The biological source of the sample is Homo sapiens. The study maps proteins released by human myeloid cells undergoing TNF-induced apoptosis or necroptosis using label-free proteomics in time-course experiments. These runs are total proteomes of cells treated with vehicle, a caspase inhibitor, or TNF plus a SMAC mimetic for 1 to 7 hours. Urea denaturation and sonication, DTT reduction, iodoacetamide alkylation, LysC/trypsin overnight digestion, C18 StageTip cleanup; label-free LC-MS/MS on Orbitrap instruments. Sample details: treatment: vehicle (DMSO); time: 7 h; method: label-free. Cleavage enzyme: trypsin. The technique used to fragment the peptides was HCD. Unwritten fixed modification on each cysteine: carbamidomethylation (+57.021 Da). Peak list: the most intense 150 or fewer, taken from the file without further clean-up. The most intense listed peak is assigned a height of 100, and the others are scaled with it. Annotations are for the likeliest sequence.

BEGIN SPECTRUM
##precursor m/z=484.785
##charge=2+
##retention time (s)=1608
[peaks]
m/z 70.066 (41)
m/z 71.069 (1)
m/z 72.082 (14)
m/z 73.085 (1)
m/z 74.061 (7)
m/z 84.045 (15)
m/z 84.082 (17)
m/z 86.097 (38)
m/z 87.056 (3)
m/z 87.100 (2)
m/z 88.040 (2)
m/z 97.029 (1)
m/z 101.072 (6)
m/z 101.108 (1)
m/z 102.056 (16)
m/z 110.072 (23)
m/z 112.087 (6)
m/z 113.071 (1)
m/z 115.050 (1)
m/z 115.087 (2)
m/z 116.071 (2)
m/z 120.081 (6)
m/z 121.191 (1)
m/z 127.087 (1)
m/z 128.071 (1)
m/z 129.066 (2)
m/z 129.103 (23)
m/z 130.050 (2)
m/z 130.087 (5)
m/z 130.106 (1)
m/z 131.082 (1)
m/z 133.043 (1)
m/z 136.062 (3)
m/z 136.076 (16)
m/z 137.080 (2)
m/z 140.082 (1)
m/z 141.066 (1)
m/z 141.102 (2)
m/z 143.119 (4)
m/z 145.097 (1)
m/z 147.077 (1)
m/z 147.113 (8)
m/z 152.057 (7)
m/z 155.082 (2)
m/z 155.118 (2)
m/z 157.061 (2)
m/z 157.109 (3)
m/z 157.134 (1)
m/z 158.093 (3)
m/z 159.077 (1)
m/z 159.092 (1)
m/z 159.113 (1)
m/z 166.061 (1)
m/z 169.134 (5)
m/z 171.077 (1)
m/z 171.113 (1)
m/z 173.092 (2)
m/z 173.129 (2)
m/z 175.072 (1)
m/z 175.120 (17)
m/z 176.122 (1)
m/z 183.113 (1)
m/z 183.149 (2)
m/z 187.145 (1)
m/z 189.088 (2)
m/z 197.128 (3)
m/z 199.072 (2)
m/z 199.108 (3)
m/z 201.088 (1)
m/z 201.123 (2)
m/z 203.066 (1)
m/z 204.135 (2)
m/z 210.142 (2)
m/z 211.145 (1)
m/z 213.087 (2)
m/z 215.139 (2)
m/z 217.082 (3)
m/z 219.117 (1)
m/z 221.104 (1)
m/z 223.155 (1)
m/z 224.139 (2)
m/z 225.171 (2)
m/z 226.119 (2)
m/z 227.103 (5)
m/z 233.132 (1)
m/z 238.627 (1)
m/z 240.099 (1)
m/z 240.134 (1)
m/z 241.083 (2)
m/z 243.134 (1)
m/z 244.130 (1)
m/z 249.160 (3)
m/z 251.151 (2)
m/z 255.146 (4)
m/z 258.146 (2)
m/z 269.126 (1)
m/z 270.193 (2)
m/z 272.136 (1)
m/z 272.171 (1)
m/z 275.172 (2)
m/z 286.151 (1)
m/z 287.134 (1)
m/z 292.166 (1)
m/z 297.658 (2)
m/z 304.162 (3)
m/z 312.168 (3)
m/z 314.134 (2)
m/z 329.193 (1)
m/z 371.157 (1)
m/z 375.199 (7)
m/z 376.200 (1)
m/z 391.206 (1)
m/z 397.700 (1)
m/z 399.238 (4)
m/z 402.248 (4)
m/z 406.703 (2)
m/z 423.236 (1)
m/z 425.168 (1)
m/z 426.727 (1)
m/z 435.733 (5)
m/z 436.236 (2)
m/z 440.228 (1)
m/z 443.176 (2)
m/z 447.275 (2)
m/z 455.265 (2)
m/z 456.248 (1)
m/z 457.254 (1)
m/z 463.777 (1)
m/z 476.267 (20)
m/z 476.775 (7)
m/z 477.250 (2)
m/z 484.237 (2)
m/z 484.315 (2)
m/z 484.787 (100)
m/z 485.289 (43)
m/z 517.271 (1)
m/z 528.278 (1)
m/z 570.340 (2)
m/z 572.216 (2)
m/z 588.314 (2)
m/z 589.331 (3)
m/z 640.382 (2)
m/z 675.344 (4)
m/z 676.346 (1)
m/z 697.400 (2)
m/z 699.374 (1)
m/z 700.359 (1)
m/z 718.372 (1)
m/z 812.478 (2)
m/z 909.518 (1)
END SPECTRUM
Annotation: 70.07 immonium P, 71.07 immonium P isotope, 84.05 immonium E-H2O, 86.10 immonium L/I, 87.10 immonium L/I isotope, 101.07 immonium Q, 102.06 immonium E, 112.09 immonium R-NH3, 157.11 y1-H2O, 158.09 y1-NH3, 175.12 y1, 176.12 y1 isotope, 255.15 y2-NH3, 270.19 b2, 272.17 y2, 312.17 y3-NH3, 329.19 y3, 399.24 b3, 440.23 y4-NH3, 457.25 y4, 476.27 precursor-NH3^2+, 484.79 precursor^2+, 485.29 precursor^2+ isotope, 570.34 y5, 640.38 b5, 697.40 b6, 699.37 y6, 812.48 y7
Interpretation: RLELQGPR
Certainty: fairly high
Chemical formula: C41H73N15O12; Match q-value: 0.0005; From protein: Nucleolin (NCL, P19338); Location: 554-561; Cleavage: one end was not made by the enzyme; Order not shown by the fragments: none